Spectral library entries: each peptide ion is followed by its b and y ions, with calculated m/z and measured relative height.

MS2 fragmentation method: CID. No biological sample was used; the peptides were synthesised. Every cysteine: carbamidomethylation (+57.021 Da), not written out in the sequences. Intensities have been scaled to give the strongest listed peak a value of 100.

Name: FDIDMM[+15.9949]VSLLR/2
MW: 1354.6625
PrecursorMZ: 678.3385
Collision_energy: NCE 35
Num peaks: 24
263.103 17 b(2)
288.203 19 y(2)
294.197 1 y(5)^2+
367.715 1 y(6)^2+
376.187 9 b(3)
401.287 32 y(3)
433.235 10 y(7)^2+
488.319 81 y(4)
490.749 2 y(8)^2+
491.214 20 b(4)
547.291 50 y(9)^2+
587.388 45 y(5)
604.804 5 y(10)^2+
622.254 18 b(5)
734.423 54 y(6)
769.290 18 b(6)
865.463 48 y(7)
868.358 34 b(7)
955.390 15 b(8)
980.490 100 y(8)
1068.474 13 b(9)
1093.574 34 y(9)
1181.558 17 b(10)
1208.601 5 y(10)

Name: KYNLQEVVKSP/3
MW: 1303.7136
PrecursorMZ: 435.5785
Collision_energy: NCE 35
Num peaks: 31
136.074 2 immonium Y
146.586 1 b(2)^2+
166.102 3 y(3)^2+
203.103 13 y(2)
215.637 5 y(4)^2+
260.150 3 b(4)^2+
265.171 18 y(5)^2+
292.166 5 b(2)
324.179 51 b(5)^2+
329.692 11 y(6)^2+
331.198 17 y(3)
388.701 41 b(6)^2+
393.721 11 y(7)^2+
406.208 19 b(3)
430.266 1 y(4)
438.235 3 b(7)^2+
450.263 4 y(8)^2+
487.769 9 b(8)^2+
507.285 6 y(9)^2+
519.293 29 b(4)
529.334 40 y(5)
551.816 24 b(9)^2+
595.332 100 b(10)^2+
647.351 16 b(5)
658.377 45 y(6)
776.394 35 b(6)
786.436 1 y(7)
875.462 3 b(7)
899.520 1 y(8)
974.531 5 b(8)
1102.625 1 b(9)

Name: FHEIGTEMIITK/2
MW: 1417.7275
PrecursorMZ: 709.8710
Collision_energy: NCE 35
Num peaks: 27
248.160 4 y(2)
285.135 49 b(2)
343.169 1 b(6)^2+
361.245 5 y(3)
414.177 42 b(3)
418.233 1 y(7)^2+
473.210 1 b(8)^2+
474.329 3 y(4)
527.261 19 b(4)
529.752 1 b(9)^2+
584.283 6 b(5)
586.294 1 b(10)^2+
605.369 5 y(5)
636.337 33 y(11)^2+
636.818 33 b(11)^2+
685.330 3 b(6)
734.412 4 y(6)
814.373 4 b(7)
835.459 9 y(7)
892.481 56 y(8)
945.413 5 b(8)
1005.565 55 y(9)
1058.498 12 b(9)
1134.608 100 y(10)
1171.582 13 b(10)
1271.666 1 y(11)
1272.629 3 b(11)

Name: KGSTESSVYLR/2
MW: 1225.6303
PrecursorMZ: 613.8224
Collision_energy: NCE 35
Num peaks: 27
175.119 2 y(1)
186.124 3 b(2)
252.127 1 b(5)^2+
273.156 2 b(3)
288.203 3 y(2)
319.187 1 y(5)^2+
339.159 2 b(7)^2+
374.203 1 b(4)
427.224 1 y(7)^2+
451.266 14 y(3)
470.225 1 b(9)^2+
503.246 8 b(5)
521.264 2 y(9)^2+
526.767 1 b(10)^2+
549.775 1 y(10)^2+
550.335 8 y(4)
590.278 10 b(6)
637.367 18 y(5)
677.310 2 b(7)
724.399 54 y(6)
776.378 9 b(8)
853.441 24 y(7)
939.442 10 b(9)
954.489 20 y(8)
1041.521 29 y(9)
1052.526 14 b(10)
1098.543 100 y(10)

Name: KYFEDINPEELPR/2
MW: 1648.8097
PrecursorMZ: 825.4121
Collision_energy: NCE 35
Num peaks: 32
272.172 7 y(2)
292.166 4 b(2)
370.701 1 y(6)^2+
385.256 17 y(3)
427.722 1 y(7)^2+
439.234 4 b(3)
484.264 1 y(8)^2+
504.245 1 b(8)^2+
514.298 16 y(4)
541.777 1 y(9)^2+
568.277 6 b(4)
606.299 1 y(10)^2+
633.288 1 b(10)^2+
643.341 4 y(5)
679.833 1 y(11)^2+
683.304 26 b(5)
738.356 1 b(12)^2+
740.394 100 y(6)
761.365 7 y(12)^2+
796.388 24 b(6)
854.437 81 y(7)
910.430 24 b(7)
967.521 62 y(8)
1007.483 2 b(8)
1082.548 46 y(9)
1136.526 9 b(9)
1211.590 33 y(10)
1265.568 16 b(10)
1358.659 53 y(11)
1378.652 13 b(11)
1475.705 1 b(12)
1521.722 28 y(12)

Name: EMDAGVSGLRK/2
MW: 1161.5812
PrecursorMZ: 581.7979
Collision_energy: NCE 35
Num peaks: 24
261.090 3 b(2)
280.679 1 y(5)^2+
303.214 6 y(2)
330.214 3 y(6)^2+
376.117 7 b(3)
394.243 68 y(8)^2+
416.298 3 y(3)
447.154 2 b(4)
451.756 35 y(9)^2+
473.319 31 y(4)
504.176 7 b(5)
508.745 3 b(10)^2+
517.277 35 y(10)^2+
560.352 100 y(5)
603.244 6 b(6)
659.420 21 y(6)
690.276 2 b(7)
716.441 60 y(7)
747.298 1 b(8)
787.478 43 y(8)
860.382 1 b(9)
902.505 32 y(9)
1016.483 23 b(10)
1033.546 1 y(10)

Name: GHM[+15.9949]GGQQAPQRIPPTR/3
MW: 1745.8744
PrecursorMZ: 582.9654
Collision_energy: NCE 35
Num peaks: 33
175.119 2 y(1)
187.113 2 y(3)^2+
195.088 14 b(2)
200.076 1 b(4)^2+
276.167 3 y(2)
292.182 1 y(5)^2+
292.616 1 b(6)^2+
342.123 6 b(3)
370.232 2 y(6)^2+
373.219 2 y(3)
392.164 1 b(8)^2+
434.262 3 y(7)^2+
456.166 3 b(5)
470.272 10 y(4)
482.788 5 y(8)^2+
518.307 13 y(9)^2+
639.312 4 b(12)^2+
646.365 5 y(11)^2+
674.876 4 y(12)^2+
703.387 62 y(13)^2+
712.283 1 b(7)
736.365 5 b(14)^2+
739.457 6 y(6)
776.904 100 y(14)^2+
783.320 4 b(8)
786.889 3 b(15)^2+
845.434 6 y(15)^2+
880.373 1 b(9)
964.569 3 y(8)
1008.432 1 b(10)
1035.606 2 y(9)
1164.533 1 b(11)
1291.723 1 y(11)